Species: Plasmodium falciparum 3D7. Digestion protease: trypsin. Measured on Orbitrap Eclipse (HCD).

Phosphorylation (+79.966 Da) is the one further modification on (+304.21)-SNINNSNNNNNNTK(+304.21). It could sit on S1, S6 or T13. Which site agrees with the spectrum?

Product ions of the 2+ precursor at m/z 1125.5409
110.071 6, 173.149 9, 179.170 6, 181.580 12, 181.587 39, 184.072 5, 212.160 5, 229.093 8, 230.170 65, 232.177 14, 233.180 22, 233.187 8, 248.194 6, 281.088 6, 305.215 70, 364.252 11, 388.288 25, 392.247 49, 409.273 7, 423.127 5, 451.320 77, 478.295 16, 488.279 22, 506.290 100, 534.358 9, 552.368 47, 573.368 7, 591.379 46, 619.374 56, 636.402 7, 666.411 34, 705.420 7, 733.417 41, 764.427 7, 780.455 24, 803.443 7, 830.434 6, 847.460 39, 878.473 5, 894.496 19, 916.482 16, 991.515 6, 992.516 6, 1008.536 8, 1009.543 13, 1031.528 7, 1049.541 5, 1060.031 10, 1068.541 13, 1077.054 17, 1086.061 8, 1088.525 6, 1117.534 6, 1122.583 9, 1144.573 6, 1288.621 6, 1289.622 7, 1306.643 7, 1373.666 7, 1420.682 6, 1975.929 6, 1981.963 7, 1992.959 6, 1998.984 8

The modification is on S6: (+304.21)-SNINNS(+79.97)NNNNNNTK(+304.21). S6 accounts for b1 at 392.247, b2 at 506.290 and b3 at 619.374, which S1 cannot do. Looking at y2 at 552.368, y3 at 666.411 and y4 at 780.455, the match is with S6, not with T13.

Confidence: 99%
Assigned peaks: 229.093 int(NN), 305.215 cleaved tag, 364.252 a1, 392.247 b1, 451.320 y1, 478.295 a2, 488.279 b2-H2O, 506.290 b2, 534.358 y2-H2O, 552.368 y2, 591.379 a3, 619.374 b3, 666.411 y3, 705.420 a4, 733.417 b4, 780.455 y4, 830.434 b5-NH3, 847.460 b5, 894.496 y5, 916.482 b6-H3PO4, 991.515 y6-NH3, 992.516 y6-NH3 M+1, 1008.536 y6, 1122.583 y7, 1144.573 b8-H3PO4